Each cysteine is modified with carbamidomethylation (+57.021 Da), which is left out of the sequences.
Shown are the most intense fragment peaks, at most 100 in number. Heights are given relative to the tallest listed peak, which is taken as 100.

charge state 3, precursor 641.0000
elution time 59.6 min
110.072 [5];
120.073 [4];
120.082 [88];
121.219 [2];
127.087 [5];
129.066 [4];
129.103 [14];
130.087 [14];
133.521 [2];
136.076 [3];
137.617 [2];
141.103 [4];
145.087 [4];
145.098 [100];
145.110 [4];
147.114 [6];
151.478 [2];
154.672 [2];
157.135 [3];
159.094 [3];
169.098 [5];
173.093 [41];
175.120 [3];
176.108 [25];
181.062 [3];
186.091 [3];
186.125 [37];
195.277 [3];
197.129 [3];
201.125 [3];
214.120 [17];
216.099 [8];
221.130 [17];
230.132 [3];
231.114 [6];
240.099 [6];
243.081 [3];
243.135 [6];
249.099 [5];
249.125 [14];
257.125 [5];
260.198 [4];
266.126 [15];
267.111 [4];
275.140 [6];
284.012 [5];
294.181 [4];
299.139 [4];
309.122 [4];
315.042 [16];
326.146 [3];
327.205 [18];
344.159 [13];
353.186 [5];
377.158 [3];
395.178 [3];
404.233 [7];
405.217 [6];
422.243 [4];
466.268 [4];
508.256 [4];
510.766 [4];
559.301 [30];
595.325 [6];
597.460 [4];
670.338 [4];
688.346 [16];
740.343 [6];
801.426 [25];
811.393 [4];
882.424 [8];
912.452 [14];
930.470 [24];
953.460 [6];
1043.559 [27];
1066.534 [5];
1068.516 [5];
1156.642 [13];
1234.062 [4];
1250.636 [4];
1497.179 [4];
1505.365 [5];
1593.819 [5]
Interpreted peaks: 147.11: y1 +K, 294.18: y2 +F, 422.24: y3 +Q, 559.30: y4 +H, 688.35: y5 +E, 801.43: y6 +L, 930.47: y7 +E, 1043.56: y8 +L, 1156.64: y9 +L, 173.09: b2 +TA, 129.10: y1-H2O, 130.09: y1-NH3, 404.23: y3-H2O, 405.22: y3-NH3, 670.34: y5-H2O, 145.10: a2, 221.13: internal-FT-CO, 231.11: internal-FT-H2O, 243.14: internal-LE, 249.10: internal-EH-H2O, 249.13: internal-FT, 266.13: internal-HQ, 267.11: internal-EH, 508.26: internal-LEHQ, 110.07: immonium H, 120.08: immonium F
Peptide matches:
1. TAFTSQ(+0.98)QLLELEHQFK (confidence 40%)
2. TAFTSQQ(+0.98)LLELEHQFK (confidence 30%)
3. TAFTSQQLLELEHQFK via the M+1 peak (confidence 25%)
Protein match: Motor neuron and pancreas homeobox protein 1 (MNX1, P50219)
Residues: 246-261
Protein's organism: Homo sapiens

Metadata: The biological material was derived from Homo sapiens. enzyme=trypsin. Fragmentation used: HCD.